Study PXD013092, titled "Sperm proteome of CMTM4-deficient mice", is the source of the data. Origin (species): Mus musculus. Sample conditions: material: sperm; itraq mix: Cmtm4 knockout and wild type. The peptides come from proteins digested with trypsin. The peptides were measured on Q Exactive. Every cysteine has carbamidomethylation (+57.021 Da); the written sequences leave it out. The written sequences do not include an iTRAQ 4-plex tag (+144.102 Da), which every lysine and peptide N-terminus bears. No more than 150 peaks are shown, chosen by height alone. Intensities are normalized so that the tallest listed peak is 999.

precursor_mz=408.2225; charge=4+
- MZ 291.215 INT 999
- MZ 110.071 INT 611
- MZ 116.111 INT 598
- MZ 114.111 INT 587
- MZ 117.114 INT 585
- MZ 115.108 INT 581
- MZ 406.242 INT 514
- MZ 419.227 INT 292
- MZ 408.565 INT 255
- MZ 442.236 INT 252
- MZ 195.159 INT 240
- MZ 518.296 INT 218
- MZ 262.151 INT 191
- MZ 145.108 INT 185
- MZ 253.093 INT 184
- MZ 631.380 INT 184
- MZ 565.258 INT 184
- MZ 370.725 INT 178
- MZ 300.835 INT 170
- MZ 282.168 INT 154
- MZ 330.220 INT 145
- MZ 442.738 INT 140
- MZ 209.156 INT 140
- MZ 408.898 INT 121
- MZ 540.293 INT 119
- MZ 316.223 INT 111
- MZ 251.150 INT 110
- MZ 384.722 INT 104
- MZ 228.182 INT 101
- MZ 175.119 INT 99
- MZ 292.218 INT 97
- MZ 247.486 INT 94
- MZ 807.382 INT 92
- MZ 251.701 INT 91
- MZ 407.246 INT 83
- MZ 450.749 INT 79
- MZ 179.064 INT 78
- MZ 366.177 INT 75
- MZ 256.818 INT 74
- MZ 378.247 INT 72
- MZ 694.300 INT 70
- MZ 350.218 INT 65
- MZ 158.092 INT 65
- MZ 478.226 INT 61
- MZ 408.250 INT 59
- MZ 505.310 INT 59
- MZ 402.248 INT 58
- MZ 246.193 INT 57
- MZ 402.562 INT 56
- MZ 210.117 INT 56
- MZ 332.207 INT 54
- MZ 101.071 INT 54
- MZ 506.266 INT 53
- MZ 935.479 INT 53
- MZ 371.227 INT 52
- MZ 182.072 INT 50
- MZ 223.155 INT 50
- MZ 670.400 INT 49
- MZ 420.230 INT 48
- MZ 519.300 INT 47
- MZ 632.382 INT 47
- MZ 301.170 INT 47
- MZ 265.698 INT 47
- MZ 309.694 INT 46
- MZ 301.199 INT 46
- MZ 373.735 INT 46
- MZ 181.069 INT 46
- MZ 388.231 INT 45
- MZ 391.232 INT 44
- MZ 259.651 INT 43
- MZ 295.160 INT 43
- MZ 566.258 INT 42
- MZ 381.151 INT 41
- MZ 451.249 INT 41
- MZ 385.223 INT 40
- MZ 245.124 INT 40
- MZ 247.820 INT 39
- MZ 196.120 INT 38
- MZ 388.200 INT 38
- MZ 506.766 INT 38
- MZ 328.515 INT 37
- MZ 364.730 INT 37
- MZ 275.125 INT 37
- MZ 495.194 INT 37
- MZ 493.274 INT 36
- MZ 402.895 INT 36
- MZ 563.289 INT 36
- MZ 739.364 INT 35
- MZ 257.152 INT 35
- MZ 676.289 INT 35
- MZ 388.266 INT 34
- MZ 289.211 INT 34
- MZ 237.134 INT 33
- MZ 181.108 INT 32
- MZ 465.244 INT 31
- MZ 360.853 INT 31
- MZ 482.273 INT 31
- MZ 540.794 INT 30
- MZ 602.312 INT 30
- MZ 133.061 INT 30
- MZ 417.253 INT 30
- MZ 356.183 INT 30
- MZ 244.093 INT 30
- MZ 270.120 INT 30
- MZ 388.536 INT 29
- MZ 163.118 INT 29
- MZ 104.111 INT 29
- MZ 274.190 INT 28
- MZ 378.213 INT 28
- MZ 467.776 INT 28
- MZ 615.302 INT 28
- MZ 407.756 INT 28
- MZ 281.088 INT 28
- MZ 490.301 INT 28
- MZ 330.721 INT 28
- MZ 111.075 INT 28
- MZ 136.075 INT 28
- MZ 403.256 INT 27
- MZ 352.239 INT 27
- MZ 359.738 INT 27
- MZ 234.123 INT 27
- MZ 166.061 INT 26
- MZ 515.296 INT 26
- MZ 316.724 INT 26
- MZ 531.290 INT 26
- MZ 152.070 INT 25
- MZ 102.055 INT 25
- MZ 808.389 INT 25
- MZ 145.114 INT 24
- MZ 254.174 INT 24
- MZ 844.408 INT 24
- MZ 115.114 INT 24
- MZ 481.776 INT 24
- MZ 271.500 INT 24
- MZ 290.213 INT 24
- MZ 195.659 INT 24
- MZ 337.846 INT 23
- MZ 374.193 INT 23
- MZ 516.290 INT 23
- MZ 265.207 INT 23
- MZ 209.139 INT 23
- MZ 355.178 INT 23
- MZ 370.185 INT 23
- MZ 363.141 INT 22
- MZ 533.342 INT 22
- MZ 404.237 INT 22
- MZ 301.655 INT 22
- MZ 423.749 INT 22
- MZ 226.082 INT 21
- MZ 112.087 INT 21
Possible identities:
- HHVLHDQNVDK (confidence 0.99)
PTMs: only the fixed ones
Formula: C65[13C]6H112N22[15N]2O20
Monoisotopic mass: 1628.8627 Da
Organism: Mus musculus
Precursor neutral mass: 1628.861 Da
Residues the ladder does not order: none
Peaks accounted for: y1 at 291.215; y2 at 406.242; y3 at 505.310; b1 at 282.168; b2 at 419.227; b2^2 at 210.117; b3 at 518.296; b3^2 at 259.651; b4 at 631.380; b5^2 at 384.722; b5^3 at 256.818; b6^2 at 442.236; b6^3 at 295.160; b7^2 at 506.266; b7^3 at 337.846; b8^2 at 563.289; y1-17 at 274.190; y2-18 at 388.231; a1 at 254.174; a2 at 391.232; a3 at 490.301; internal HV-28 at 209.139; internal LH-28 at 223.155; internal HV at 237.134; internal DQ at 244.093; internal LH at 251.150; internal HD at 253.093; internal HVL at 350.218; internal LHD at 366.177; internal HDQ at 381.151; internal VLHD at 465.244; internal HDQN at 495.194; Imm-Q at 101.071; Imm-H at 110.071; whole tag at 145.108; tag reporter at 114.111; tag reporter at 115.108; tag reporter at 115.114; tag reporter at 116.111; tag reporter at 117.114; Imm-H iso1 at 111.075; b5^3 iso1 at 257.152; y1 iso1 at 292.218; b5^2 iso1 at 385.223; y2 iso1 at 407.246; b2 iso1 at 420.230; b6^2 iso1 at 442.738; b7^2 iso1 at 506.766; b3 iso1 at 519.300; b4 iso1 at 632.382